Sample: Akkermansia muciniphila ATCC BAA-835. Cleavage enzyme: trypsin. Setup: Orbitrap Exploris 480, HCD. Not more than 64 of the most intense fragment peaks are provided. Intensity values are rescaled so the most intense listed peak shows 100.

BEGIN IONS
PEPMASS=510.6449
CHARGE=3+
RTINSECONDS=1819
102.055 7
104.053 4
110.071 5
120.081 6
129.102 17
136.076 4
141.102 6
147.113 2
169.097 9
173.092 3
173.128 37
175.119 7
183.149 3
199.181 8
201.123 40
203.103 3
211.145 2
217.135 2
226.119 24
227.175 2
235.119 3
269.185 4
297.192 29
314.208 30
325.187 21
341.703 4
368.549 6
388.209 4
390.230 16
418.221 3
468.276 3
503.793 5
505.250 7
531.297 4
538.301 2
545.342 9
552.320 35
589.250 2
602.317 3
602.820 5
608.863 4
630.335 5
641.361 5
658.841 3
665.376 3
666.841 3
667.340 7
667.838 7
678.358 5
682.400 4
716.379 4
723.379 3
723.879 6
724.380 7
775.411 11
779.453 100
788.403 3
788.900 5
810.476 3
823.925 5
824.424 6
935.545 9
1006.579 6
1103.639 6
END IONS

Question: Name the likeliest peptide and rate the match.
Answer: SLLIPAGVPHSVIAR
ID confidence: 0.99

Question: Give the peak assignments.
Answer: 110.071 imm H, 141.102 internal PA-CO, 169.097 internal PA, 173.128 a2, 175.119 y1, 183.149 internal IP-CO, 199.181 internal LL-CO, 201.123 b2, 211.145 internal IP, 226.119 internal PAG, 227.175 internal LL, 235.119 internal PH, 314.208 b3, 325.187 internal PAGV, 341.703 y6²⁺, 390.230 y7²⁺, 468.276 y9²⁺, 503.793 y10²⁺, 545.342 y5, 552.320 y11²⁺, 608.863 y12²⁺, 665.376 y6-NH3, 682.400 y6, 779.453 y7, 935.545 y9, 1006.579 y10, 1103.639 y11